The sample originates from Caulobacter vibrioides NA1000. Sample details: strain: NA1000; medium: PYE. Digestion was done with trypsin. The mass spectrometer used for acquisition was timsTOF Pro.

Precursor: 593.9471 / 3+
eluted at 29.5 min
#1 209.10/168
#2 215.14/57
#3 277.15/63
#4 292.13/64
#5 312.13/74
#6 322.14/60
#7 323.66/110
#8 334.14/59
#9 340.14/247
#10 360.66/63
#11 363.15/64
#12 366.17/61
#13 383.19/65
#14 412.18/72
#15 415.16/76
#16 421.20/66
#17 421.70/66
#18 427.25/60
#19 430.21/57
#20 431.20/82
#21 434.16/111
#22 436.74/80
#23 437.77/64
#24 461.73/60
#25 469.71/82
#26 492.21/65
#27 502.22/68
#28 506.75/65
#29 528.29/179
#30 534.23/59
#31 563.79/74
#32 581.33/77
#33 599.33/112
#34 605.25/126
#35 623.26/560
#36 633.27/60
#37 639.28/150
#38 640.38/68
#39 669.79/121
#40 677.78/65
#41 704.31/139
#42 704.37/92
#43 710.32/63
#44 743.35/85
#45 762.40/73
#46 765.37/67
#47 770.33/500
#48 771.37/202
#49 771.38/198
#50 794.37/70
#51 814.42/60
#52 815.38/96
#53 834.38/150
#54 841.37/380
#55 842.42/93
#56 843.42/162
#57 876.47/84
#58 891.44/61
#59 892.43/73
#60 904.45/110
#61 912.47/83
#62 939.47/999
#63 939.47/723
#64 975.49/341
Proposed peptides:
1) AHMPADFAPAGDAPHFK | 99%
Bond coverage: 9 of 16
What each peak is: {"939.47": "y9", "623.26": "b6", "770.33": "b7", "841.37": "b8", "340.14": "b3", "771.38": "y7", "528.29": "y4", "209.10": "b2", "605.25": "b6-H2O", "599.33": "y5", "842.42": "y8", "415.16": "int. MPAD", "312.13": "b6 2+", "412.18": "b8-H2O 2+", "277.15": "y2-NH3", "334.14": "int. ADF"}